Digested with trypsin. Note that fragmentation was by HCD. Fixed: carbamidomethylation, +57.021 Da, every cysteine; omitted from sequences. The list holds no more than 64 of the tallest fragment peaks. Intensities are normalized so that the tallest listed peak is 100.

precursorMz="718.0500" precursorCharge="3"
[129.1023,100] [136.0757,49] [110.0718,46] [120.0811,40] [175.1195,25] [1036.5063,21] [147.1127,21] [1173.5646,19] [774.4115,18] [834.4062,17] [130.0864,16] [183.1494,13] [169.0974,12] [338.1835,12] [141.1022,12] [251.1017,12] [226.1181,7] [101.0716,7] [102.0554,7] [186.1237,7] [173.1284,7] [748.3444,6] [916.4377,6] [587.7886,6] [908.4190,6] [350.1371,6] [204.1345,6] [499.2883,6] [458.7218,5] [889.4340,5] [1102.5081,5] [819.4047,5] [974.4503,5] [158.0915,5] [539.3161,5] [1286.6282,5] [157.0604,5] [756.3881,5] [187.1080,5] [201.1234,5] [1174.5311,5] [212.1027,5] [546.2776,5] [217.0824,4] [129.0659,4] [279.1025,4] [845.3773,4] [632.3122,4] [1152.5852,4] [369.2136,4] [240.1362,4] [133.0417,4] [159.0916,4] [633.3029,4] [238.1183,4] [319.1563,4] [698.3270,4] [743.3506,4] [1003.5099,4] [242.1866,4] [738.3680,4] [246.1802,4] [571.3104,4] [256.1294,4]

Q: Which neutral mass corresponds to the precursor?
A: Mass (neutral) 2151.128 Da, computed as (m/z − 1.00728) × 3.

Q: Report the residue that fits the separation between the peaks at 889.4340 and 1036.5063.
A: The gap is 147.0723, which matches phenylalanine (F), residue mass 147.0684.

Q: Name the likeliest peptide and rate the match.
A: KLKDYAFIHFDERDGAVK (fairly confident)

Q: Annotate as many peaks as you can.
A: 101.0716 = internal-GA-CO, 102.0554 = imm(E), 110.0718 = imm(H), 120.0811 = imm(F), 129.0659 = internal-GA, 129.1023 = y1-H2O, 130.0864 = y1-NH3, 136.0757 = imm(Y), 147.1127 = y1, 242.1866 = b2, 246.1802 = y2, 350.1371 = internal-DYA, 774.4115 = y7, 834.4062 = y14²⁺, 889.4340 = y8, 1003.5099 = b17²⁺, 1036.5063 = y9, 1173.5646 = y10

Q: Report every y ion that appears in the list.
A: y1, y2, y7, y8, y9, y10 and y14.